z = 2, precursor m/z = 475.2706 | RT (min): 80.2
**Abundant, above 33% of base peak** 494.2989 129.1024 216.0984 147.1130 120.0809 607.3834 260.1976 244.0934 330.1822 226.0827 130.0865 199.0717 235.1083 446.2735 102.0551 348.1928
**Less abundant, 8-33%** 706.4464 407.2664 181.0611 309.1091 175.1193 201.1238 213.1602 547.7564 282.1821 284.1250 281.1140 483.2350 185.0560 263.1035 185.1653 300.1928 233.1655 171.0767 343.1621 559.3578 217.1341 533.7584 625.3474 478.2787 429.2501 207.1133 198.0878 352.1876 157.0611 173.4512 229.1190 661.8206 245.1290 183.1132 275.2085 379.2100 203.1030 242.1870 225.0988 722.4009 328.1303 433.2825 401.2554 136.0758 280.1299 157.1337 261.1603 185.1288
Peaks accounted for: 147.1130 -> y1 | 260.1976 -> y2 | 407.2664 -> y3 | 494.2989 -> y4 | 607.3834 -> y5 | 706.4464 -> y6 | 244.0934 -> b2 | 343.1621 -> b3 | 129.1024 -> y1-H2O | 130.0865 -> y1-NH3 | 242.1870 -> y2-H2O | 226.0827 -> b2-H2O | 216.0984 -> a2 | 282.1821 -> VIS-H2O internal | 300.1928 -> VIS internal | 330.1822 -> ISF-H2O internal | 348.1928 -> ISF internal | 102.0551 -> imm(E) | 120.0809 -> imm(F)
Best hit: NEVISFIK - very strong, 99%
Theoretical neutral mass: 948.5280 Da
Precursor error: -1.5 ppm
Intensity explained: 55%
Cleavages seen: 6 of 7
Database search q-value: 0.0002
Order not fixed by the main ion series: N1-E2

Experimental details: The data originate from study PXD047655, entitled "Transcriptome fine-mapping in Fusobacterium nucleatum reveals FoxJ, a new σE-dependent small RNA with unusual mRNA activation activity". The biological material was derived from Fusobacterium nucleatum subsp. nucleatum ATCC 23726. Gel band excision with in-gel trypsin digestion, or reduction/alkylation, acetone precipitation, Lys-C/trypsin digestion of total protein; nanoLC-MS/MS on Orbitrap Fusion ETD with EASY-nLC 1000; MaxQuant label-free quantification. Sample conditions: strain: ATCC 23726; material: cells; genome: NZ_CP028109.1. The proteins were cleaved with trypsin. These are HCD spectra acquired on Orbitrap Fusion.